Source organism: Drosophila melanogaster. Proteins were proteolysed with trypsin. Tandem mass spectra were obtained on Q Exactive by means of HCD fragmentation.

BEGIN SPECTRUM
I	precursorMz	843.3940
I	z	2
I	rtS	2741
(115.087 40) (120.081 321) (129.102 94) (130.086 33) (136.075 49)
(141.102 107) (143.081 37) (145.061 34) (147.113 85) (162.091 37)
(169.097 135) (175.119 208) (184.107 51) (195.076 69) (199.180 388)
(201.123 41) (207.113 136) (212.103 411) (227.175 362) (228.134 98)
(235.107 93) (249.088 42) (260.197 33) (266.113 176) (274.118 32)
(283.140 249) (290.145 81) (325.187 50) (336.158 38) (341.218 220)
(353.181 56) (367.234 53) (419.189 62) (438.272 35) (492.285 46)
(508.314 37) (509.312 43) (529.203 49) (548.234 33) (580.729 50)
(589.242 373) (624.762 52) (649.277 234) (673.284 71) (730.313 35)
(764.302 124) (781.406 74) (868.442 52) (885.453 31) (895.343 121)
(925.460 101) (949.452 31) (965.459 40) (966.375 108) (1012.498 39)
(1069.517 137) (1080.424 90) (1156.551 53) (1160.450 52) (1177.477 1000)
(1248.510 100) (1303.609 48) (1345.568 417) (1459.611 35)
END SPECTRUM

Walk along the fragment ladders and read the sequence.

The neutral mass of the precursor (m/z 843.3940, 2+) is 1684.773 Da.

y-ion ladder, read starting at the C-terminus, from H2O plus a proton (19.018):
y1 175.119: +156.101 = R
y2 290.145: +115.026 = D
y3 419.189: +129.044 = E
y4 548.234: +129.045 = E
y5 649.277: +101.043 = T
y6 764.302: +115.025 = D
y7 895.343: +131.041 = M
y8 966.375: +71.032 = A
y9 1080.424: +114.049 = N
y10 1177.477: +97.053 = P
y11 1248.510: +71.033 = A
y12 1345.568: +97.058 = P
y13 1459.611: +114.043 = N
Subtracting the last y ion from MH+: 226.17 = possibly L/I + L/I

b series | from N-terminus | start H+ (1.007):
b2 227.175: +226.168 = possibly L/I + L/I
b3 341.218: +114.043 = N
b4 438.272: +97.054 = P
b5 509.312: +71.040 = A

Sequence with mass gaps: <226.168>NPAPNAMDTEEDR.

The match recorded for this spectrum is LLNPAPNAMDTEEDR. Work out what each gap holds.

226.168 = LL (calculated 226.168)
Calculated mass 1684.773 Da; observed 1684.773 Da.

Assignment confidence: secure
Matched peaks: 141.10 (internal PA-CO) | 169.10 (internal PA) | 175.12 (y1) | 184.11 (internal NP-CO) | 199.18 (a2) | 212.10 (internal NP) | 227.18 (b2) | 228.13 (internal LN) | 283.14 (internal NPA) | 290.15 (y2) | 325.19 (internal LNP) | 341.22 (b3) | 419.19 (y3) | 438.27 (b4) | 492.29 (b5-NH3) | 509.31 (b5) | 529.20 (internal PNAMD) | 548.23 (y4) | 580.73 (y10-NH3++) | 589.24 (y10++) | 624.76 (y11++) | 649.28 (y5) | 673.28 (y12++) | 730.31 (y13++) | 764.30 (y6) | 895.34 (y7) | 966.38 (y8) | 1080.42 (y9) | 1160.45 (y10-NH3) | 1177.48 (y10) | 1248.51 (y11) | 1345.57 (y12) | 1459.61 (y13)